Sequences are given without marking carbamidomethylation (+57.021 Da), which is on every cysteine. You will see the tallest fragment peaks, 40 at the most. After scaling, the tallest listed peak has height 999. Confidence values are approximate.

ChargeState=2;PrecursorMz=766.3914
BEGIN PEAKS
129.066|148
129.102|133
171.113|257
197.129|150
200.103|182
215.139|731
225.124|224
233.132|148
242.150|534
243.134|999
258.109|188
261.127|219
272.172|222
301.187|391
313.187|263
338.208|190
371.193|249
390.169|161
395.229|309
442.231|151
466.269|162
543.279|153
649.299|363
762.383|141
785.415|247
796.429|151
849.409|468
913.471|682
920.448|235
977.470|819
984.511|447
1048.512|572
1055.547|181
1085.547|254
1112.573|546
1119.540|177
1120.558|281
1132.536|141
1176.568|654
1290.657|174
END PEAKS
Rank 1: ELIGAAGASLTEM[Oxidation]PR, 99%
Elemental formula: C64H110N18O23S; Precursor error: -1.9 ppm; Bond coverage: 10 of 14; Protein match: Probable iron-sulfur-binding reductase (Rv0338c, O33268); Neutral mass: 1530.768 Da; Order not shown by the fragments: E1-L2, T11-M13, P14-R15
Fragment matches:
BEGIN PEAKS
129.066|148 (int. GA)
129.102|133 (none)
171.113|257 (int. IG)
197.129|150 (none)
200.103|182 (int. GAA)
215.139|731 (a2)
225.124|224 (b2-18)
233.132|148 (none)
242.150|534 (int. IGA)
243.134|999 (b2)
258.109|188 (none)
261.127|219 (none)
272.172|222 (y2)
301.187|391 (none)
313.187|263 (int. IGAA)
338.208|190 (b3-18)
371.193|249 (none)
390.169|161 (none)
395.229|309 (b4-18)
442.231|151 (none)
466.269|162 (b5-18)
543.279|153 (none)
649.299|363 (y5)
762.383|141 (y6)
785.415|247 (y7-64)
796.429|151 (none)
849.409|468 (y7)
913.471|682 (y9-64)
920.448|235 (y8)
977.470|819 (y9)
984.511|447 (y10-64)
1048.512|572 (y10)
1055.547|181 (y11-64)
1085.547|254 (none)
1112.573|546 (y12-64)
1119.540|177 (y11)
1120.558|281 (none)
1132.536|141 (none)
1176.568|654 (y12)
1290.657|174 (none)
END PEAKS

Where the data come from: The study's record names Homo sapiens and Mycobacterium tuberculosis H37Rv. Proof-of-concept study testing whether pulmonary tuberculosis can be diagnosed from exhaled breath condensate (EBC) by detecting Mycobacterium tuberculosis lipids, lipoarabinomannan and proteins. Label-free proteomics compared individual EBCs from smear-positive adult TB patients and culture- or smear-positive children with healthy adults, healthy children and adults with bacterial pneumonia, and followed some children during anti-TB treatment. Conditions of this sample: material: exhaled breath condensate; extract: total protein, trypsin digest. Cleaved with trypsin. Tandem mass spectra were obtained on Q Exactive HF-X.